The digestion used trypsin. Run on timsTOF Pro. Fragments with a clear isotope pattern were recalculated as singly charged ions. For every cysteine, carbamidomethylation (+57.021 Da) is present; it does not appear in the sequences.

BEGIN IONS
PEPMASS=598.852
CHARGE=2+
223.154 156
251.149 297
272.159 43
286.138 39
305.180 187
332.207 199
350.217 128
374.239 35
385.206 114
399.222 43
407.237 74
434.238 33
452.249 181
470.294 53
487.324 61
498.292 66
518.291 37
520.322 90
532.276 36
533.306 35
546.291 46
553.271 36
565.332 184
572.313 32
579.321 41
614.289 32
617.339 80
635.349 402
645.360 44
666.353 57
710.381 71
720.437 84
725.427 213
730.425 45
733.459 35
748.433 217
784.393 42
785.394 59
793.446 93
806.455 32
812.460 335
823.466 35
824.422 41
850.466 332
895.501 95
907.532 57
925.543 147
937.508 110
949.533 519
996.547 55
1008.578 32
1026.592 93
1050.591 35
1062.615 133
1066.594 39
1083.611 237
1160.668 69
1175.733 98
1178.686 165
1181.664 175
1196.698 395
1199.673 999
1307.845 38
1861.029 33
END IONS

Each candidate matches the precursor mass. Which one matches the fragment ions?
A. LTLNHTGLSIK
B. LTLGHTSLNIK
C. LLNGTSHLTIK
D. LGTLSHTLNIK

D - LGTLSHTLNIK.

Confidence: high
Ions assigned:
* 1196.698 = prec
* 812.460 = y(7)
* 1083.611 = y(10)
* 725.427 = y(6)
* 925.543 = y(8)
* 937.508 = b(9)
* 1026.592 = y(9)
* 710.381 = b(7)
* 487.324 = y(4)
* 907.532 = y(8)-H2O
* 470.294 = y(4)-NH3
* 272.159 = b(3)
* 1066.594 = y(10)-NH3
* 374.239 = y(3)
* 1050.591 = b(10)
* 823.466 = b(8)
* 533.306 = y(10)-H2O^2+
* 1008.578 = y(9)-H2O